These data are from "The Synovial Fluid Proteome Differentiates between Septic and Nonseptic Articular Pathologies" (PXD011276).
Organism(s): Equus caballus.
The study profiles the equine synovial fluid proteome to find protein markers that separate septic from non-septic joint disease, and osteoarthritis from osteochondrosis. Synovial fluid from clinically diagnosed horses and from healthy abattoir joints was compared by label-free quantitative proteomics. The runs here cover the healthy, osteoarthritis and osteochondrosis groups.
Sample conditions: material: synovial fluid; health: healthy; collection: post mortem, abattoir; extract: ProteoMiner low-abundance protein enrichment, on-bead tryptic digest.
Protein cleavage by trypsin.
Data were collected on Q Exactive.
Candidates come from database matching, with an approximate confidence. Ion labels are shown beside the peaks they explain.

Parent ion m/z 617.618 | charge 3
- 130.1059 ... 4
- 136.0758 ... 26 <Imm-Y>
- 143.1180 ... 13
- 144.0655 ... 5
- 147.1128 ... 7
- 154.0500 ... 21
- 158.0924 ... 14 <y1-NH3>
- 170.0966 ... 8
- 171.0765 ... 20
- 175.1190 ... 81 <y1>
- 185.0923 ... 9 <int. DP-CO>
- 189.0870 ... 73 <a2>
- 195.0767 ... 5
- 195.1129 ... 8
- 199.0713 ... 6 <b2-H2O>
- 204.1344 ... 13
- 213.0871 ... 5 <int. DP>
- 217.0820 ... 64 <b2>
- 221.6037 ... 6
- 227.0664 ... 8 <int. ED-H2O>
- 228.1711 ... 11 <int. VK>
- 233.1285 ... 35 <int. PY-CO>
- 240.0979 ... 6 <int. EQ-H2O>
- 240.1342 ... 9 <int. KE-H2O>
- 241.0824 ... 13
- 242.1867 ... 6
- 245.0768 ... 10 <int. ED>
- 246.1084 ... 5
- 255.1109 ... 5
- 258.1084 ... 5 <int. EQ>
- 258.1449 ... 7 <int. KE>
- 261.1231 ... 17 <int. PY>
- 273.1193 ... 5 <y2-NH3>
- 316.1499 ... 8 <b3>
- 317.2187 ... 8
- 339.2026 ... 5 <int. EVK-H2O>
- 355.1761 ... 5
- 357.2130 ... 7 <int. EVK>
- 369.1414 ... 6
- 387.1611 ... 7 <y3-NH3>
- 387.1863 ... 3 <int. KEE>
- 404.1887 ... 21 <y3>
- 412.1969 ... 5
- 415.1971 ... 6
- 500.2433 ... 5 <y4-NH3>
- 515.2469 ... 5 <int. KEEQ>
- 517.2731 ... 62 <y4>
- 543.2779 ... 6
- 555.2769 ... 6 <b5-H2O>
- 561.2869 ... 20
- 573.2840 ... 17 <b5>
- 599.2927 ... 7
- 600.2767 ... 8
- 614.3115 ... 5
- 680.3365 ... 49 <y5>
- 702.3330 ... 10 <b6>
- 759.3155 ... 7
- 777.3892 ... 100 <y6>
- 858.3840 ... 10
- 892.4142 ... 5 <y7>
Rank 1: SEVKEEQEDPYLNDR
Estimated probability: 99%
Other candidates: -
Monoisotopic mass: 1849.8330 Da | Bond coverage: 10 of 14 | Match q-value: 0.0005 | From protein: Fibulin-1 (FBLN1, A0A3Q2GXX5) | Protein positions: 167-181 | Cleavage: one end was not made by the enzyme | Order not shown by the fragments: S1-E2, K4-E5, Q7-E8, N13-D14